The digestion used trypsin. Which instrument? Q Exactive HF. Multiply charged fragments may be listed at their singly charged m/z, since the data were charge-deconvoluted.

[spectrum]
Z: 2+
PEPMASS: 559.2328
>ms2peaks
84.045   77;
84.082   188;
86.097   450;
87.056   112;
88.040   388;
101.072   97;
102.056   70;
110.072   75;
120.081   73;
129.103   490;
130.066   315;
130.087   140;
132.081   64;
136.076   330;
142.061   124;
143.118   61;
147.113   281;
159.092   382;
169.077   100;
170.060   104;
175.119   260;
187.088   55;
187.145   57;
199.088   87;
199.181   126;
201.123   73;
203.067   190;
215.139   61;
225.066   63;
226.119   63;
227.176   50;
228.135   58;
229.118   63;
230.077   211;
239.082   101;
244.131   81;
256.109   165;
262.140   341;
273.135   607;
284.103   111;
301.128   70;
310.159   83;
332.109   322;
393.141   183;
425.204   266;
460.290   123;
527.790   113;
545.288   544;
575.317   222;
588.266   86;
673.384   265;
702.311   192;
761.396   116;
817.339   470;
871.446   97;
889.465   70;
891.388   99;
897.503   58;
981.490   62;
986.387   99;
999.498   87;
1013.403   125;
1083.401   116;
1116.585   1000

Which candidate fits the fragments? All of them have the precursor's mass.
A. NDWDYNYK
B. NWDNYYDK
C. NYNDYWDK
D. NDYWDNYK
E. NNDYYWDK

B, peptide NWDNYYDK.

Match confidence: 99%
Ions assigned: 273.14 is a_2, 129.10 is y_1-H2O, 817.34 is y_6, 88.04 is immonium D, 159.09 is immonium W, 262.14 is y_2, 136.08 is immonium Y, 147.11 is y_1, 425.20 is y_3, 702.31 is y_5, 84.08 is immonium K-NH3, 393.14 is internal DNY, 130.09 is y_1-NH3, 87.06 is a_1, 284.10 is b_2-NH3, 986.39 is y_7-NH3, 588.27 is y_4, 244.13 is y_2-H2O, 301.13 is b_2